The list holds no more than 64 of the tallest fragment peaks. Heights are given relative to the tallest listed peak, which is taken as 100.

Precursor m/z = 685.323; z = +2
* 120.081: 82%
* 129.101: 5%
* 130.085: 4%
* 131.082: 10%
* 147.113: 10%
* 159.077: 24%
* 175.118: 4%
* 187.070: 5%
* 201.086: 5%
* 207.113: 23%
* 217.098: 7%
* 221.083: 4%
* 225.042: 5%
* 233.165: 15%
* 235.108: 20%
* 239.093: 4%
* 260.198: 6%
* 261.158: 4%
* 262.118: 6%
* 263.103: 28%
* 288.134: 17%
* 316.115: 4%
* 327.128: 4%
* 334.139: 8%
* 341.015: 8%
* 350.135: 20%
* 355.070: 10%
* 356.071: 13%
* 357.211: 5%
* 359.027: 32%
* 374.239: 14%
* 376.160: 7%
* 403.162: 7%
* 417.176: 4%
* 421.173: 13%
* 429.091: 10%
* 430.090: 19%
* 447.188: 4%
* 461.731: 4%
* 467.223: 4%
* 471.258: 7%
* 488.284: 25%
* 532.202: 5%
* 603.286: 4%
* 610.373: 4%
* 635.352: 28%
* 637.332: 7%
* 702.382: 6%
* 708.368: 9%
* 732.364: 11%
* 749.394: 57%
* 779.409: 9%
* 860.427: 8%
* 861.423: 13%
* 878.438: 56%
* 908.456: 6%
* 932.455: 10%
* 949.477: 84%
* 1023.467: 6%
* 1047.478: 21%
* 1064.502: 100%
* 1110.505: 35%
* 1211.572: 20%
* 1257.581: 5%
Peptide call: ASFDAENFNNLK (high, 99%)
Monoisotopic mass: 1368.6310 Da
Matched intensity: 75%
Backbone bonds with an ion: 10 of 11
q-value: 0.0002
Order taken from the database: A1-S2
What each peak is: 147.113 (y1), 260.198 (y2), 374.239 (y3), 488.284 (y4), 635.352 (y5), 749.394 (y6), 878.438 (y7), 949.477 (y8), 1064.502 (y9), 1211.572 (y10), 159.077 (b2), 421.173 (b4), 129.101 (y1-H2O), 130.085 (y1-NH3), 357.211 (y3-NH3), 471.258 (y4-NH3), 732.364 (y6-NH3), 860.427 (y7-H2O), 932.455 (y8-NH3), 1047.478 (y9-NH3), 288.134 (b3-H2O), 403.162 (b4-H2O), 131.082 (a2), 187.070 (int(DA)), 201.086 (int(AE)), 207.113 (int(SF-CO)), 217.098 (int(SF-H2O)), 235.108 (int(SF)), 262.118 (int(NF)), 263.103 (int(FD)), 316.115 (int(DAE)), 334.139 (int(FDA)), 350.135 (int(SFD)), 376.160 (int(NFN)), 120.081 (Imm-F)

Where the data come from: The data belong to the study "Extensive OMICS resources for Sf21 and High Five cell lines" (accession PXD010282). Organisms in this study: Spodoptera frugiperda and Trichoplusia ni. Conditions of this sample: strain: High Five; material: cells; extract: tryptic peptides, high pH reversed-phase prefractionated; method: MaxQuant Andromeda peak list, HCD FTMS. Cleavage enzyme: trypsin. Multiply charged fragments may be listed at their singly charged m/z, since the data were charge-deconvoluted.